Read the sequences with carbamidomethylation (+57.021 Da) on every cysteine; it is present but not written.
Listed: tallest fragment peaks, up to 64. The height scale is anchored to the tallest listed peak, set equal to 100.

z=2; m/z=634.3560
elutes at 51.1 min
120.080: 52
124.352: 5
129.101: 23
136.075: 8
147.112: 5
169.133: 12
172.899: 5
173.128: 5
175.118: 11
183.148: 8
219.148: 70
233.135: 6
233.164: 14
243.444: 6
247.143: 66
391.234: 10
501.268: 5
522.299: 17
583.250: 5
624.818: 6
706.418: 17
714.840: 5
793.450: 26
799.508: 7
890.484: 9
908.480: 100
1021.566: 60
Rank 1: VFIDSAITFVR
ID confidence: high
Elemental formula: C60H94N14O16 | Theoretical neutral mass: 1266.6972 Da | Intensity explained: 75% | Cleavages seen: 6 of 10 | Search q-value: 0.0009 | From protein: Probable endochitinase (cht-1, Q11174) | Protein positions: 157-167 | Taxon: Caenorhabditis elegans | Precursor neutral mass: 1266.697 Da
Annotation:
175.12,y1
522.30,y4
706.42,y6
793.45,y7
908.48,y8
1021.57,y9
247.14,b2
219.15,a2
120.08,imm(F)

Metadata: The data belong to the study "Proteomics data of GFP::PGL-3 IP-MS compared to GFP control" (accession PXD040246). This sample is of Caenorhabditis elegans origin. Digestion enzyme: trypsin. Acquisition details: instrument Orbitrap Exploris 480, fragmentation HCD.